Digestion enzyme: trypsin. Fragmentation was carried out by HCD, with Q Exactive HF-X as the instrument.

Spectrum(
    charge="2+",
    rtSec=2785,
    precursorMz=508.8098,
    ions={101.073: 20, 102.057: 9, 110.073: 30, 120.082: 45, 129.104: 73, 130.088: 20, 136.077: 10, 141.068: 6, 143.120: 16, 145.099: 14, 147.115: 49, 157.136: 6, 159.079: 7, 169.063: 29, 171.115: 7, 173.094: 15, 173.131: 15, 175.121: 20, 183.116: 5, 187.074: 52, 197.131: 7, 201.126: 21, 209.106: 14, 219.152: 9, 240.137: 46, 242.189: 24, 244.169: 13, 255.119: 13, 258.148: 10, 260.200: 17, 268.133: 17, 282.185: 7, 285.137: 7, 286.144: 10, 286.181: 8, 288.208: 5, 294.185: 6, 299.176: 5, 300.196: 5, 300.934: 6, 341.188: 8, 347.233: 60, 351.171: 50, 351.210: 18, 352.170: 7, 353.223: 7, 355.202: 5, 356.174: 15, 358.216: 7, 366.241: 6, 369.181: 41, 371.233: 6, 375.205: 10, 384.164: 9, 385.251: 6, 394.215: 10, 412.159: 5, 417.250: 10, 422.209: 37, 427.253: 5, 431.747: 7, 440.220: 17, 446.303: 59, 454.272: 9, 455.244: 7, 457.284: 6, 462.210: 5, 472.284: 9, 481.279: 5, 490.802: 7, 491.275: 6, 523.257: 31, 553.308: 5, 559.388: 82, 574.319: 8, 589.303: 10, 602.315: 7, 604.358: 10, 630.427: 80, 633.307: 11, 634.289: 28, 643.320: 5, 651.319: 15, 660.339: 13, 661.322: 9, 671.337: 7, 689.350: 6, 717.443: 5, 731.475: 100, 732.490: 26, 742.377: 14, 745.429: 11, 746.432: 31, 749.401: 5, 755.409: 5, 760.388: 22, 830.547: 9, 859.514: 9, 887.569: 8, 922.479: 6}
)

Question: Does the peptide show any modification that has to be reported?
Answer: No modification to report.

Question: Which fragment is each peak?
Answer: y1 = 147.115, y2 = 260.200, y3 = 347.233, y4 = 446.303, y5 = 559.388, y6 = 630.427, y7 = 731.475, y7²⁺ = 366.241, y8 = 830.547, y9 = 887.569, b2 = 187.074, b3 = 286.144, y1-H2O = 129.104, y1-NH3 = 130.088, y2-H2O = 242.189, b2-H2O = 169.063, b3-H2O = 268.133, b4-H2O = 369.181, b5-H2O = 440.220, b6-H2O = 553.308, a1 = 102.057, a2 = 159.079, a3 = 258.148, int IVS-H2O = 282.185, int TAI = 286.181, int IVS = 300.196, int AIVS = 371.233, int VTAI = 385.251

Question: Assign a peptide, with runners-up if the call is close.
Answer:
1. EGVTAIVSIK: 0.99

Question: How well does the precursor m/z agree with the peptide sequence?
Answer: The m/z should be 508.8030 in theory, so the error is +13.4 ppm.